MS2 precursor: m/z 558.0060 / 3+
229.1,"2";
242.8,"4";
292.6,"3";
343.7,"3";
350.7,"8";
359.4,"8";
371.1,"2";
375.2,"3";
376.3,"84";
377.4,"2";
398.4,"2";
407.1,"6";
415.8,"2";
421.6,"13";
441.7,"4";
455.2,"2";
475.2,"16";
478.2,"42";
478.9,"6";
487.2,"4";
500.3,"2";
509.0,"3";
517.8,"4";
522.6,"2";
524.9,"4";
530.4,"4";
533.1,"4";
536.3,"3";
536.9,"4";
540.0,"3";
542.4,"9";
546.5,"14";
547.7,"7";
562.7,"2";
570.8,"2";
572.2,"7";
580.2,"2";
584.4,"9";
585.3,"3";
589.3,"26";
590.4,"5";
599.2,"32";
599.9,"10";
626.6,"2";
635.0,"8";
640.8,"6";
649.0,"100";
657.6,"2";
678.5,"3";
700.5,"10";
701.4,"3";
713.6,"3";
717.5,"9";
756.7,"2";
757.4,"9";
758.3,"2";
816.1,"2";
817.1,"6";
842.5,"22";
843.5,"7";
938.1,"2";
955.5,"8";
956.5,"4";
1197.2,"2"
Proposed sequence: [+229.1629]-QLIEELQNVK[+229.1629] (99%)
Formula: C69[13C]8H132N16[15N]2O22
Intensity explained: 69%
Protein: Syntaxin-binding protein 4 (Stxbp4, Q9WV89)
Position in protein: 331-340
Taxon: Mus musculus
Order not shown by the fragments: Q1-I3
Fragment assignments:
359.4 y4++
376.3 y1
377.4 y1 13C
421.6 b5++
475.2 y2
478.2 b6++
542.4 b7++
584.4 b3
585.3 b3 13C
589.3 y3
599.2 b8++
649.0 b9++
700.5 y4-NH3
701.4 y4-NH3 13C
717.5 y4
842.5 b5
843.5 b5 13C
955.5 b6
956.5 b6 13C

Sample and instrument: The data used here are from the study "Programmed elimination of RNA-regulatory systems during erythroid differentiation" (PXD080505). The study covers Homo sapiens and Mus musculus. The sample: material: sorted blood reticulocytes; method: TMT multiplexed, SPS-MS3 with FAIMS; fraction: BPRP fraction 10. Digestion protease: trypsin. Precursor fragmentation: CID. Expect fragment mass errors of up to 0.5 m/z.